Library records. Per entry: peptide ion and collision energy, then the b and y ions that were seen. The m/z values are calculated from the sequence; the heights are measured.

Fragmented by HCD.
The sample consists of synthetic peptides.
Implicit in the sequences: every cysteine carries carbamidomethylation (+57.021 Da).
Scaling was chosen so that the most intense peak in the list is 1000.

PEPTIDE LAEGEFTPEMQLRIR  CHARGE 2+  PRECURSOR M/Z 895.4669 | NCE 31
```
- (175.119;600) (y1)
- (185.128;200) (b2)
- (521.795;400) (y8++)
- (645.853;400) (y10++)
- (738.885;1000) (y12++)
- (803.406;200) (y13++)
- (816.487;200) (y6)
- (1042.583;400) (y8)
```

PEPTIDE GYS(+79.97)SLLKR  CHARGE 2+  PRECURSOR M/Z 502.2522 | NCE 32
```
- (175.119;360) (y1)
- (221.092;160) (b2)
- (265.195;40) (y4++)
- (303.214;240) (y2)
- (308.711;70) (y5++)
- (388.090;40) (b3)
- (392.210;40) (y6++)
- (416.298;520) (y3)
- (529.382;350) (y4)
- (616.414;1000) (y5)
- (783.412;110) (y6)
```

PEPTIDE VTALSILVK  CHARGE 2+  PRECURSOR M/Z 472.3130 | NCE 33
```
- (147.113;470) (y1)
- (201.123;460) (b2)
- (246.181;230) (y2)
- (272.160;150) (b3)
- (336.736;20) (y6++)
- (359.265;350) (y3)
- (385.245;180) (b4)
- (559.381;400) (y5)
- (585.361;30) (b6)
- (672.465;410) (y6)
- (698.445;20) (b7)
- (743.503;1000) (y7)
- (844.550;720) (y8)
```

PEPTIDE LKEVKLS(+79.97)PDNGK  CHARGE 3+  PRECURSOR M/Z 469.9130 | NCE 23
```
- (147.113;40) (y1)
- (204.134;20) (y2)
- (242.186;200) (b2)
- (265.632;20) (y5++)
- (318.177;80) (y3)
- (356.242;30) (b6++)
- (371.229;30) (b3)
- (405.673;30) (y7++)
- (439.741;60) (b7++)
- (469.721;250) (y8++)
- (519.255;160) (y9++)
- (530.257;250) (y5)
- (545.781;80) (b9++)
- (583.776;1000) (y10++)
- (598.392;30) (b5)
- (647.824;340) (y11++)
- (697.255;30) (y6)
- (810.339;30) (y7)
```

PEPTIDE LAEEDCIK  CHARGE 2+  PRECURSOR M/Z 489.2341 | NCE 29
```
- (147.113;70) (y1)
- (185.128;450) (b2)
- (260.197;50) (y2)
- (314.171;30) (b3)
- (420.228;120) (y3)
- (432.692;10) (y7++)
- (535.254;170) (y4)
- (664.297;290) (y5)
- (718.271;20) (b6)
- (793.340;1000) (y6)
- (864.377;760) (y7)
```

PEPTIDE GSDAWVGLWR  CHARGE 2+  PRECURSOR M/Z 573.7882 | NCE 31
```
- (145.061;60) (b2)
- (175.119;90) (y1)
- (260.088;310) (b3)
- (331.125;180) (b4)
- (361.198;110) (y2)
- (408.729;20) (y6++)
- (474.282;60) (y3)
- (517.204;130) (b5)
- (531.304;950) (y4)
- (616.273;50) (b6)
- (630.372;1000) (y5)
- (816.452;730) (y6)
- (887.489;190) (y7)
- (1002.516;120) (y8)
```

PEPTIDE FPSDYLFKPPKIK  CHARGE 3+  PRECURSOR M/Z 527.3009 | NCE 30
```
- (147.113;258) (y1)
- (245.128;151) (b2)
- (260.197;118) (y2)
- (291.702;204) (y5++)
- (332.160;32) (b3)
- (355.750;43) (y6++)
- (447.187;75) (b4)
- (485.345;97) (y4)
- (548.279;65) (b9++)
- (567.358;97) (y9++)
- (582.397;924) (y5)
- (624.871;75) (y10++)
- (668.387;591) (y11++)
- (710.492;151) (y6)
- (716.914;1000) (y12++)
- (723.335;172) (b6)
- (857.561;151) (y7)
- (870.403;43) (b7)
- (970.645;65) (y8)
```

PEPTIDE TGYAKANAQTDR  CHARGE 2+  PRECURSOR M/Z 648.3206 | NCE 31
```
- (159.076;50) (b2)
- (175.119;200) (y1)
- (290.146;20) (y2)
- (322.140;500) (b3)
- (391.194;50) (y3)
- (393.177;220) (b4)
- (452.236;290) (y8++)
- (487.754;370) (y9++)
- (519.252;70) (y4)
- (521.272;70) (b5)
- (561.265;20) (b11++)
- (569.286;310) (y10++)
- (590.289;120) (y5)
- (592.309;160) (b6)
- (597.797;210) (y11++)
- (704.332;380) (y6)
- (706.352;40) (b7)
- (775.369;1000) (y7)
- (777.389;20) (b8)
- (903.464;400) (y8)
- (905.448;20) (b9)
- (974.501;260) (y9)
- (1121.522;60) (b11)
- (1137.565;30) (y10)
```

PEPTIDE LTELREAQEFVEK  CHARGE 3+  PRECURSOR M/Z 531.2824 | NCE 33
```
- (147.113;180) (y1)
- (215.139;160) (b2)
- (276.155;220) (y2)
- (326.171;20) (y5++)
- (375.224;100) (y3)
- (522.292;100) (y4)
- (568.291;40) (y9++)
- (624.833;300) (y10++)
- (651.335;60) (y5)
- (689.354;720) (y11++)
- (739.878;1000) (y12++)
- (779.393;20) (y6)
- (813.446;10) (b7)
- (850.430;10) (y7)
- (979.473;10) (y8)
- (1070.548;10) (b9)
```

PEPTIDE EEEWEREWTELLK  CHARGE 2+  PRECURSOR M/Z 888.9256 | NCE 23
```
- (147.113;750) (y1)
- (260.197;580) (y2)
- (373.281;490) (y3)
- (502.324;120) (y4)
- (603.371;100) (y5)
- (695.362;280) (y10++)
- (702.789;560) (b10++)
- (759.331;960) (b11++)
- (759.883;1000) (y11++)
- (789.451;90) (y6)
- (815.873;390) (b12++)
- (824.404;740) (y12++)
- (988.401;220) (b7)
- (1074.594;120) (y8)
- (1174.480;120) (b8)
- (1404.570;410) (b10)
- (1517.654;320) (b11)
- (1630.738;380) (b12)
```

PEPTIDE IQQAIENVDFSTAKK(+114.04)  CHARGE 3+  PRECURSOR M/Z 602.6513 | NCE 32
```
- (242.150;520) (b2)
- (261.156;310) (y1)
- (324.687;10) (y5++)
- (370.208;330) (b3)
- (389.251;580) (y2)
- (398.222;40) (y6++)
- (441.246;620) (b4)
- (460.288;410) (y3)
- (505.269;20) (y8++)
- (554.330;350) (b5)
- (561.336;510) (y4)
- (648.367;1000) (y5)
- (683.372;210) (b6)
- (718.873;10) (y12++)
- (795.436;630) (y6)
- (797.415;280) (b7)
- (896.484;70) (b8)
- (910.463;770) (y7)
- (1009.531;120) (y8)
- (1011.511;70) (b9)
- (1123.574;80) (y9)
- (1252.617;80) (y10)
- (1365.701;30) (y11)
```

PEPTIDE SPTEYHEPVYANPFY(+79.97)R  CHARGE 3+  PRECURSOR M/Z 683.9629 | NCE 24
```
- (175.119;40) (y1)
- (185.092;40) (b2)
- (331.639;450) (y4++)
- (388.660;140) (y5++)
- (422.677;40) (b7++)
- (471.204;120) (b8++)
- (505.710;40) (y7++)
- (520.738;210) (b9++)
- (565.217;90) (y3)
- (602.269;240) (b10++)
- (603.771;40) (y9++)
- (637.788;290) (b11++)
- (662.270;1000) (y4)
- (694.810;250) (b12++)
- (776.313;330) (y5)
- (844.347;180) (b7)
- (847.350;200) (y6)
- (933.398;140) (y14++)
- (1010.413;120) (y7)
- (1040.468;300) (b9)
- (1203.532;90) (b10)
- (1274.569;100) (b11)
- (1388.612;50) (b12)
```

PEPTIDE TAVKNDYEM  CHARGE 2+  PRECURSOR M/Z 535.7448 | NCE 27
```
- (150.058;1000) (y1)
- (173.092;540) (b2)
- (272.160;70) (b3)
- (279.101;110) (y2)
- (315.166;30) (b6++)
- (396.698;60) (b7++)
- (400.255;20) (b4)
- (442.164;10) (y3)
- (449.702;20) (y7++)
- (461.219;120) (b8++)
- (514.298;40) (b5)
- (629.325;300) (b6)
- (671.234;10) (y5)
- (792.389;520) (b7)
- (799.329;220) (y6)
- (898.398;430) (y7)
- (921.431;500) (b8)
- (969.435;40) (y8)
```